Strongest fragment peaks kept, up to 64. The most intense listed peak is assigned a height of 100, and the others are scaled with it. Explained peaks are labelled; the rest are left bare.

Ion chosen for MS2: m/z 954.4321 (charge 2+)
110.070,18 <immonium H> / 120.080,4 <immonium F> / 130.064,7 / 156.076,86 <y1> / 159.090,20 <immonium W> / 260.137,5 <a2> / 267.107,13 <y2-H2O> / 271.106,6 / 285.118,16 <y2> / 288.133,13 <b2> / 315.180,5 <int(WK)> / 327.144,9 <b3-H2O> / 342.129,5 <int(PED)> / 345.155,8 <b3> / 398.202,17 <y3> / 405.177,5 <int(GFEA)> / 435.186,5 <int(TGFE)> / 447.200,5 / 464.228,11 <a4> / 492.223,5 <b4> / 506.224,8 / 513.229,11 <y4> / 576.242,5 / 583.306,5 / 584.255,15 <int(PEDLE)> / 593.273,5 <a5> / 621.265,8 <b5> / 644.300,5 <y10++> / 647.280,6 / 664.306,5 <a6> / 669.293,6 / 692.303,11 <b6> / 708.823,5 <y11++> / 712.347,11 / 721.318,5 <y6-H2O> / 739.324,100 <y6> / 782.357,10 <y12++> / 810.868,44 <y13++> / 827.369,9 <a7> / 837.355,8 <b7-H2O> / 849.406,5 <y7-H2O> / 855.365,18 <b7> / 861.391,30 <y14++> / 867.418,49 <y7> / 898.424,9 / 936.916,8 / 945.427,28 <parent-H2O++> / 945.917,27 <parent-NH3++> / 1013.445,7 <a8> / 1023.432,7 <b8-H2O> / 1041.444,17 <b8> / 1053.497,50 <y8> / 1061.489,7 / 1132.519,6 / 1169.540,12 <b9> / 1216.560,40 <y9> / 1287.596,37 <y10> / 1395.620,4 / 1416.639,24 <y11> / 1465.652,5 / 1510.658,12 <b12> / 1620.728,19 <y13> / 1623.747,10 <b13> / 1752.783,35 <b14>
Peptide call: WTGFEAYWKPEDLEH (0.99)
Formula: C91H118N20O26; Calculated monoisotopic mass: 1906.8526 Da; Explained intensity: 90%; Bonds covered: 13 of 14; Cleavage: one end was not made by the enzyme

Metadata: Organisms in this study: Yarrowia lipolytica and Rhodotorula toruloides. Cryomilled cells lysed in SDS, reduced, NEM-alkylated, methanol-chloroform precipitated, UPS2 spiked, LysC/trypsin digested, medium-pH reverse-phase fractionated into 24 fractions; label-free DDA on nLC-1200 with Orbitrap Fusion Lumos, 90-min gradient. Recorded for this sample: strain: IFO0880; material: cells; method: label-free data-dependent acquisition, Orbitrap Fusion Lumos. The protease used was trypsin. Ions fragmented via HCD.